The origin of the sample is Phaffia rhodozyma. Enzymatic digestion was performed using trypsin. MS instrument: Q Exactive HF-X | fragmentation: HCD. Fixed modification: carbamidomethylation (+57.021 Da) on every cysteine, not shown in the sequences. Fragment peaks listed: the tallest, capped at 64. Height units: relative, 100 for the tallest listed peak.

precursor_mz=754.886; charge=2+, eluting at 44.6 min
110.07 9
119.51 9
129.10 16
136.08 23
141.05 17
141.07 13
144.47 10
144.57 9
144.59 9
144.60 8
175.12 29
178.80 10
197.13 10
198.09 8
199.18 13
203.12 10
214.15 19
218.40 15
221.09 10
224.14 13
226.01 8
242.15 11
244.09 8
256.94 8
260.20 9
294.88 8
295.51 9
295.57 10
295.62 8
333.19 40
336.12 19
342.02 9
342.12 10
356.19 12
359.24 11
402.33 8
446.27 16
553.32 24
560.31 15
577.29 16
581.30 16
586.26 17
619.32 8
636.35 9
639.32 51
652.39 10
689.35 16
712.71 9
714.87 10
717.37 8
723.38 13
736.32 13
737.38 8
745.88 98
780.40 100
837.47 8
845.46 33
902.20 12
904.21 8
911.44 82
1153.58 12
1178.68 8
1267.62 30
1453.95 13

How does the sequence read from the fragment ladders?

The precursor is at m/z 754.886, its charge is 2+, and its neutral mass is 1507.757 Da.

y series read C-terminus first; origin at water plus a proton (19.018):
y1 175.12: +156.10 = R
y3 333.19: +158.07 = maybe A + S, or G + T; order not shown
y4 446.27: +113.08 = L/I
y5 560.31: +114.04 = N
y6 723.38: +163.07 = Y
y7 780.40: +57.02 = G
y8 911.44: +131.04 = M
y ion 1153.58: +242.14 = maybe E + L/I, or K + N; order not shown
y ion 1267.62: +114.04 = N
How far from the last y ion to MH+? 241.14 = maybe L/I + Q; order not shown

The b-ion series, read from the N-terminus, with a start of 1.007 (one proton):
b2 242.15: +241.14 = maybe L/I + Q; order not shown
b3 356.19: +114.04 = N

These steps get as far as [241.14 Da]N[242.14 Da]MGYNL[158.07 Da]R, leaving the gaps open. Mass does not tell L from I, so L stands for either.

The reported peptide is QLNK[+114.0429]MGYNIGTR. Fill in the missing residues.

Gap 241.14 -> QL (241.143)
Gap 242.14 -> K[+114.0429] (242.138)
Gap 158.07 -> GT (158.069)
Whole peptide: calculated 1507.757 Da, measured 1507.757.

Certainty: confident
Annotated peaks: 175.12 y(1), 333.19 y(3), 446.27 y(4), 560.31 y(5), 723.38 y(6), 780.40 y(7), 911.44 y(8), 1153.58 y(9), 577.29 y(9) 2+, 1267.62 y(10), 242.15 b(2), 356.19 b(3), 224.14 b(2)-H2O, 581.30 b(4)-NH3, 214.15 a(2), 745.88 prec-H2O 2+, 221.09 internal GY, 136.08 immonium Y